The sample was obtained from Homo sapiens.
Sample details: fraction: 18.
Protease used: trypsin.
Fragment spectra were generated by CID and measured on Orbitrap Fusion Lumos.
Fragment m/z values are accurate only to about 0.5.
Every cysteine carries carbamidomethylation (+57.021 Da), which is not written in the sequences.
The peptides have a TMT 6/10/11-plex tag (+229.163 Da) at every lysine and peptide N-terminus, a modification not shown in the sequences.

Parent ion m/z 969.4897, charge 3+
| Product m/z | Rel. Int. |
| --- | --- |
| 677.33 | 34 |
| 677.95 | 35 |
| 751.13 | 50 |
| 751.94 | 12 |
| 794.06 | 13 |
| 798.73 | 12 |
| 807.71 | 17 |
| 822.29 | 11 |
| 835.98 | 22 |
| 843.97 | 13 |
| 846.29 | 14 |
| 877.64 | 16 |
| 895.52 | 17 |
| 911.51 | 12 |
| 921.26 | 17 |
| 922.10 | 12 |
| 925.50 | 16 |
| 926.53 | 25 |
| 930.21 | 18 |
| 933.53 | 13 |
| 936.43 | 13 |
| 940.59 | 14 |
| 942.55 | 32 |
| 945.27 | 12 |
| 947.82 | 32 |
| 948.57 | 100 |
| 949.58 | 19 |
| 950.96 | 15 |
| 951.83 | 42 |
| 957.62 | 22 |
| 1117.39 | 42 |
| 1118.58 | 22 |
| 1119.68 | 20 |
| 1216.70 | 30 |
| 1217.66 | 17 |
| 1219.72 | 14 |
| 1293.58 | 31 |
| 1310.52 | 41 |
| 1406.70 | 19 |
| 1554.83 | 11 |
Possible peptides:
1. LLLNGFDDVHFLGSNVM(+15.99)EEQDLR (0.90)
Calculated mass: 2905.4483 Da | Matched intensity: 41% | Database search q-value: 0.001 | Organism: Homo sapiens
Fragment annotation: b10++ 677.33, b11++ 751.13, b12-H2O++ 798.73, b12++ 807.71, b13++ 835.98, y14++ 846.29, y15++ 895.52, y7 936.43, b8 1117.39, b8 isotope 1118.58, b9 1216.70, b9 isotope 1217.66, y11 1293.58, b21++ 1310.52, y12 1406.70